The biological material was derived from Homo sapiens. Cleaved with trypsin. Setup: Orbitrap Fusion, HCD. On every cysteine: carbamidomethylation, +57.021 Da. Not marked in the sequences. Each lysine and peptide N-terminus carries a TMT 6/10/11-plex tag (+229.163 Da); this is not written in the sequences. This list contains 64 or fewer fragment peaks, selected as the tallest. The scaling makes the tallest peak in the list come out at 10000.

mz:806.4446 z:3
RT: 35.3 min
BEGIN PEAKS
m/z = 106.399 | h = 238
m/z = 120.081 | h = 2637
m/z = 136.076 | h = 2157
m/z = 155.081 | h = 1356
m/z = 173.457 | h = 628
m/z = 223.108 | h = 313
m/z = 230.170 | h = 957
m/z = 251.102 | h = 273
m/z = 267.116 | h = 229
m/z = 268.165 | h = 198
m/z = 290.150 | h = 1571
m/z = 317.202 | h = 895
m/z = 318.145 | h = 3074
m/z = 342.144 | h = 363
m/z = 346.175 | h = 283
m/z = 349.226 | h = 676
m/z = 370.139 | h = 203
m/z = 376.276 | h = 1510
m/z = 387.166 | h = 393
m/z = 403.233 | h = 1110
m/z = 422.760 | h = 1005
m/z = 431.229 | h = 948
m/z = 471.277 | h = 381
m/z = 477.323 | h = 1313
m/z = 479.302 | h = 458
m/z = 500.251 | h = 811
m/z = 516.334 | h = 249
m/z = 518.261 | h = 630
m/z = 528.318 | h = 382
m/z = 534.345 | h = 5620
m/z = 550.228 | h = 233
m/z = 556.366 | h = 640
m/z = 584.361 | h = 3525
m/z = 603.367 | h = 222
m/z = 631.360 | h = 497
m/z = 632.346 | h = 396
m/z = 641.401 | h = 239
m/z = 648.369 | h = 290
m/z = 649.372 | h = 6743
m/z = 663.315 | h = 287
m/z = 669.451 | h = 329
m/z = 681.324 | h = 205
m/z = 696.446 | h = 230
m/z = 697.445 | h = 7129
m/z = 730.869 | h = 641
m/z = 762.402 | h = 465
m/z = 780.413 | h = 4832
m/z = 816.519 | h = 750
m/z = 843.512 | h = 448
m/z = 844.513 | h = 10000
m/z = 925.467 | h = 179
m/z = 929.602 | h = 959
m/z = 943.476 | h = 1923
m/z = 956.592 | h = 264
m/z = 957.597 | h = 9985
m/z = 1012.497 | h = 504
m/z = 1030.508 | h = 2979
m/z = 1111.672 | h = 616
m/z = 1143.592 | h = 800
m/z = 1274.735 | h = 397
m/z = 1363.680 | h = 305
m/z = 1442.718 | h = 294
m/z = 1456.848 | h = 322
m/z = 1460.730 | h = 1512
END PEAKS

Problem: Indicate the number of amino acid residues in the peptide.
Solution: The peptide has 18 residues.

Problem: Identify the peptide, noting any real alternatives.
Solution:
1) SPGIIFIPGYLSYMN(deam)GTK (0.99)

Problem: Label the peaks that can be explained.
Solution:
immonium F	120.081
immonium Y	136.076
int PG	155.081
int SY-CO	223.108
tag ion	230.170
int SY	251.102
int PGI	268.165
b1	317.202
int PGY	318.145
y1	376.276
int IPGY	431.229
b3	471.277
y2	477.323
y3-H2O	516.334
int PGYLS	518.261
int PGIIF	528.318
y3	534.345
a4	556.366
b4	584.361
y4-H2O	631.360
y4-NH3	632.346
int PGIIFI	641.401
y4	649.372
a5	669.451
int PGYLSY	681.324
b5	697.445
y11^2	730.869
y5-H2O	762.402
y5	780.413
a6	816.519
b6	844.513
y6-H2O	925.467
a7	929.602
y6	943.476
b7	957.597
y7-H2O	1012.497
y7	1030.508
b9	1111.672
y8	1143.592
b10	1274.735
y10	1363.680
y11-H2O	1442.718
b12-H2O	1456.848
y11	1460.730

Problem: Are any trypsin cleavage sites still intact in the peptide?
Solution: It has none.